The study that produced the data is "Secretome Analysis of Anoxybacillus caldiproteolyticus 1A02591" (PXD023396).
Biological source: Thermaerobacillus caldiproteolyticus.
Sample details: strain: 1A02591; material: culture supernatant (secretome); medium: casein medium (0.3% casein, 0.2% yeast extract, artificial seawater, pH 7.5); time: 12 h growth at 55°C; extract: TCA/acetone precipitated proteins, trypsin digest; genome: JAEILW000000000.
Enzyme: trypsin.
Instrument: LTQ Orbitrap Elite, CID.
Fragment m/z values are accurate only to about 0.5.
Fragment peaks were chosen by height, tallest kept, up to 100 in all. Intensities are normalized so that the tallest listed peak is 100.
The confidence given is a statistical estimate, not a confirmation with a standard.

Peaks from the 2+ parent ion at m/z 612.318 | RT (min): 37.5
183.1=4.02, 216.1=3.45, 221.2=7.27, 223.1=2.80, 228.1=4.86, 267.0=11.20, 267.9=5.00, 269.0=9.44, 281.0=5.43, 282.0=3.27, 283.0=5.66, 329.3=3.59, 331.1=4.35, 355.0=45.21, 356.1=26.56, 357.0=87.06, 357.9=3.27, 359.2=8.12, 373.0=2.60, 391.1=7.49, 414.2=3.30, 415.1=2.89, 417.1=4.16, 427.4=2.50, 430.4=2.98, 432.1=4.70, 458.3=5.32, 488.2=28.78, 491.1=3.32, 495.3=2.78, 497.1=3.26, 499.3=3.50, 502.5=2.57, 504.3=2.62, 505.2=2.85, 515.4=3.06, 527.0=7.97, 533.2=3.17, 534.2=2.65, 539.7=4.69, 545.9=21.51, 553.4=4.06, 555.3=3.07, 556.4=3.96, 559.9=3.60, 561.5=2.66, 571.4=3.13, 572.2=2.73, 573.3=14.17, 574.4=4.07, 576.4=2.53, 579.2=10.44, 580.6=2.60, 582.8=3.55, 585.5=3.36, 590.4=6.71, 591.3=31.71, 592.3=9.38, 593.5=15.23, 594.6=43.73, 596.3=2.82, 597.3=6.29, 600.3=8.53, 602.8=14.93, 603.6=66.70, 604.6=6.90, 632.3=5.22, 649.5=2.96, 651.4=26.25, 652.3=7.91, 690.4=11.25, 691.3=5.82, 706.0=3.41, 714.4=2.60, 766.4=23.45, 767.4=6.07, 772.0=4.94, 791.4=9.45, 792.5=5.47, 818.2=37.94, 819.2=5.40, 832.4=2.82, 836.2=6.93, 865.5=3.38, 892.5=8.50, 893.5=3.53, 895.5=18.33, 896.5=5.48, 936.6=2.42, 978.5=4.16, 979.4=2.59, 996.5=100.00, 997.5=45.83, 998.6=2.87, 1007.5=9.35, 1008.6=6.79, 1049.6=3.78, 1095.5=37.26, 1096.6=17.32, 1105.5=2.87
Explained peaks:
y(3): 359.2
y(4): 488.2
y(5): 651.4
y(6): 766.4
y(7): 895.5
y(8): 996.5
y(9): 1095.5
b(3): 329.3
b(4): 458.3
b(5): 573.3
b(7): 865.5
b(9): 1049.6
y(8)-H2O: 978.5
b(5)-H2O: 555.3
a(4): 430.4
precursor-H2O^2+: 603.6
b(5) 13C: 574.4
y(5) 13C: 652.3
y(6) 13C: 767.4
y(7) 13C: 896.5
y(8) 13C: 997.5
y(9) 13C: 1096.6
Matches:
1. KVTEDYEALR (0.99)
PTMs: none
Theoretical neutral mass: 1222.6194 Da
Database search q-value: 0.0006
From protein: Leucine--tRNA ligase (leuS, A0A7W0BWU9)
Protein's organism: Thermaerobacillus caldiproteolyticus
Stretches of unproven order: A8-L9